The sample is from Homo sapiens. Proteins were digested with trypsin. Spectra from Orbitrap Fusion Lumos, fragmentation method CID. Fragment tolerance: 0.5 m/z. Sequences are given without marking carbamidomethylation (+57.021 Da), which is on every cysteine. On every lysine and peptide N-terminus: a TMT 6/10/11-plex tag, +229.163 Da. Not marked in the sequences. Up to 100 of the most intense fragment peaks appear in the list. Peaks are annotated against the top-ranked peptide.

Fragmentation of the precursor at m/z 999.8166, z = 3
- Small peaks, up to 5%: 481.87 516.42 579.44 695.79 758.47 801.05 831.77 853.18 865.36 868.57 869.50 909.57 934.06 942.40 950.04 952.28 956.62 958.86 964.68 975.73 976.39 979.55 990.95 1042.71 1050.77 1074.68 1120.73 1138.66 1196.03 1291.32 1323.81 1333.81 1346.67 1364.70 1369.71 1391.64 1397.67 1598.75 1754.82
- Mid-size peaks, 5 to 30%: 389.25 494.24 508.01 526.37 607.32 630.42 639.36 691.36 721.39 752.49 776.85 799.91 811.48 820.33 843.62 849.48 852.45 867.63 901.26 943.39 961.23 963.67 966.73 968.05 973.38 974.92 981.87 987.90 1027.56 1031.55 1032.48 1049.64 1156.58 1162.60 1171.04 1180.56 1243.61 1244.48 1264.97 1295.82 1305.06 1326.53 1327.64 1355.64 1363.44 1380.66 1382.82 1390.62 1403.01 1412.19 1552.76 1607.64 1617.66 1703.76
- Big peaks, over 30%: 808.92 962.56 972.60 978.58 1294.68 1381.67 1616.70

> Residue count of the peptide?
Length: 23 residues.

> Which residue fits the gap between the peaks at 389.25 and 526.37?
Between the peaks lies a gap of 137.12, matching histidine (H), for which the residue mass is 137.06.

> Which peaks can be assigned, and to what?
389.25	y(3) +TLR
526.37	y(4) +H
639.36	y(5) +L
752.49	y(6) +I
867.63	y(7) +D
1027.56	y(8) +C
1156.58	y(9) +E
1243.61	y(10) +S
1390.62	y(11) +M[+15.9949]
695.79	y(11) 2+
1616.70	y(13) +PE
808.92	y(13) 2+
1703.76	y(14) +S
852.45	y(14) 2+
909.57	y(15) 2+ +N
974.92	y(16) 2+ +M
1196.03	y(20) 2+
494.24	b(2) +TY
607.32	b(3) +I
721.39	b(4) +N
849.48	b(5) +Q
962.56	b(6) +L
1049.64	b(7) +S
1294.68	b(9) +MN
1381.67	b(10) +S
691.36	b(10) 2+
1754.82	b(13) +PEM[+15.9949]
1305.06	b(20) 2+
1355.64	b(21) 2+ +T
1412.19	b(22) 2+ +L
1138.66	y(9)-H2O
1598.75	y(13)-H2O
799.91	y(13)-H2O 2+
843.62	y(14)-H2O 2+
1031.55	b(7)-H2O
1162.60	b(8)-H2O
1364.70	b(10)-NH3
1171.04	b(18)-H2O 2+
1346.67	b(21)-H2O 2+
868.57	y(7) M+1
963.67	b(6) M+1
1050.77	b(7) M+1
1244.48	y(10) M+1
1295.82	b(9) M+1
1382.82	b(10) M+1
1391.64	y(11) M+1
1617.66	y(13) M+1

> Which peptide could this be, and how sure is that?
* TYINQLSMNSPEM[+15.9949]SECDILHTLR | 0.99

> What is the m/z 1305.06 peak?
The signal at m/z 1305.06 corresponds to b(20) 2+, namely the first 20 residues (TYINQLSMNSPEMSECDILH), charge 2+.

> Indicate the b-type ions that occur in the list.
b2, b3, b4, b5, b6, b7, b9, b10, b13, b20, b21 and b22.

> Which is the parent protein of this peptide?
E3 ubiquitin-protein ligase UBR4 (UBR4, Q5T4S7), residues 1018 to 1040.

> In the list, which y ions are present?
y3, y4, y5, y6, y7, y8, y9, y10, y11, y13, y14, y15, y16 and y20.